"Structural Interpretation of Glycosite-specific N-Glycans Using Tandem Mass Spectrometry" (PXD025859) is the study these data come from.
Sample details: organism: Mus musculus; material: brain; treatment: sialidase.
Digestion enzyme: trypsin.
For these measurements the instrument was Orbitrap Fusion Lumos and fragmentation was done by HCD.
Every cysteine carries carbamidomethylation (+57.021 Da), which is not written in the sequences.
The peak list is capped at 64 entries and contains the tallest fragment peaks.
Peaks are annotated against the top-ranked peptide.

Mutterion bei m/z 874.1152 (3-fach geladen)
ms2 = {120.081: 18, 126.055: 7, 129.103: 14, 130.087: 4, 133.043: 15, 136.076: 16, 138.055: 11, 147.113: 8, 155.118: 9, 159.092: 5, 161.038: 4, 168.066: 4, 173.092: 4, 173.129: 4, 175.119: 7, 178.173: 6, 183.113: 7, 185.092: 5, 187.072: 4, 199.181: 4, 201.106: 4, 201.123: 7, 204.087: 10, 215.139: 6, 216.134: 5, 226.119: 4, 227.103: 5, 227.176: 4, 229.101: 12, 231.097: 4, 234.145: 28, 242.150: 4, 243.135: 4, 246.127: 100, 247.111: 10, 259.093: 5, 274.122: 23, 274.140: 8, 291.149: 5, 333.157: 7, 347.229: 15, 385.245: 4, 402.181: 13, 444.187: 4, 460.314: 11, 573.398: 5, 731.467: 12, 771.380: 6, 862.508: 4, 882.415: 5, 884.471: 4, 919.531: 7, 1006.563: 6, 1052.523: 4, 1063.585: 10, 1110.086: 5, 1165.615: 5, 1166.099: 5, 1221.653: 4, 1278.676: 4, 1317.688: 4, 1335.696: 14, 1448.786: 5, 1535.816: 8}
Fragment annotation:
| m/z | ion |
|---|---|
| 147.113 | y1 |
| 234.145 | y2 |
| 347.229 | y3 |
| 460.314 | y4 |
| 573.398 | y5 |
| 731.467 | y7 |
| 862.508 | y8 |
| 919.531 | y9 |
| 1006.563 | y10 |
| 1063.585 | y11 |
| 1221.653 | y13 |
| 1278.676 | y14 |
| 1335.696 | y15 |
| 1448.786 | y16 |
| 1535.816 | y17 |
| 1110.086 | y23^2 |
| 274.122 | b2 |
| 402.181 | b3 |
| 129.103 | y1-H2O |
| 130.087 | y1-NH3 |
| 216.134 | y2-H2O |
| 1317.688 | y15-H2O |
| 133.043 | a1 |
| 246.127 | a2 |
| 173.129 | int SL-CO |
| 183.113 | int SL-H2O |
| 199.181 | int LL-CO |
| 201.123 | int SL |
| 215.139 | int LT |
| 227.176 | int LL |
| 242.150 | int LQ |
| 333.157 | int QGF |
| 385.245 | int GTLL |
| 120.081 | imm. F |
Suggested sequence: CLQGFQLTHSLGGGTGSGMGTLLISK, 0.50 / CLQGFQLTHSLGGGTGSGMGTLLLSK, 0.50